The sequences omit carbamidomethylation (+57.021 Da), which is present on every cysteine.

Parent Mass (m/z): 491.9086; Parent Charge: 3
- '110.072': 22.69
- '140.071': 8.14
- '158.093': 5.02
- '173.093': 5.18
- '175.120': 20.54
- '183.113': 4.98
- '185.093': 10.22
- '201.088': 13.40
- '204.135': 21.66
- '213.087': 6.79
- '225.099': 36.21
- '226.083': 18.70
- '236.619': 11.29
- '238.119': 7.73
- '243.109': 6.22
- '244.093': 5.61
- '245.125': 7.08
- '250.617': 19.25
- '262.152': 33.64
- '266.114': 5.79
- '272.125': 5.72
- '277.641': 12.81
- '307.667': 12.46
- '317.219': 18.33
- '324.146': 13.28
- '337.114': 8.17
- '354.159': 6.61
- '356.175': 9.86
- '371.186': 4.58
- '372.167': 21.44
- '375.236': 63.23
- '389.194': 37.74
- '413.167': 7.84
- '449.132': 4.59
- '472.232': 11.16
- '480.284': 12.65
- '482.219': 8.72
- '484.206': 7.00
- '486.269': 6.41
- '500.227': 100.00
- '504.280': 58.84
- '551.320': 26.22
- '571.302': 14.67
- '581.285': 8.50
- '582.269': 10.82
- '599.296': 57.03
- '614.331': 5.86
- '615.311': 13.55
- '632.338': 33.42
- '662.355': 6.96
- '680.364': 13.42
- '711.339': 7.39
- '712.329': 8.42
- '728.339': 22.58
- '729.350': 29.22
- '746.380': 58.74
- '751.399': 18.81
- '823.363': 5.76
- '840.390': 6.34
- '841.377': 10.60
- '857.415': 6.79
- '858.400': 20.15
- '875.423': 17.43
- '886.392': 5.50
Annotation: 175.12 [y1], 262.15 [y2], 375.24 [y3], 504.28 [y4], 632.34 [y5], 746.38 [y6], 875.42 [y7], 225.10 [b2], 372.17 [b3], 500.23 [b4], 250.62 [b4++], 599.30 [b5], 728.34 [b6], 158.09 [y1-NH3], 245.13 [y2-NH3], 486.27 [y4-H2O], 614.33 [y5-H2O], 615.31 [y5-NH3], 307.67 [y5-H2O++], 729.35 [y6-NH3], 857.42 [y7-H2O], 858.40 [y7-NH3], 354.16 [b3-H2O], 482.22 [b4-H2O], 581.29 [b5-H2O], 582.27 [b5-NH3], 472.23 [a4], 571.30 [a5], 226.08 [internal-EN-H2O], 243.11 [internal-NQ], 244.09 [internal-EN], 110.07 [Imm-H]
Top hit: HSFQVENQELSR [99%]
Explained intensity: 69%
Backbone bonds with an ion: 10 of 11
Protein: G-protein coupled receptor family C group 5 member D (GPRC5D, Q9NZD1)
Taxon: Homo sapiens
Precursor neutral mass: 1472.704 Da
Order taken from the database: H1-S2

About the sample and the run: Species: Homo sapiens. Fragmentation mode: HCD.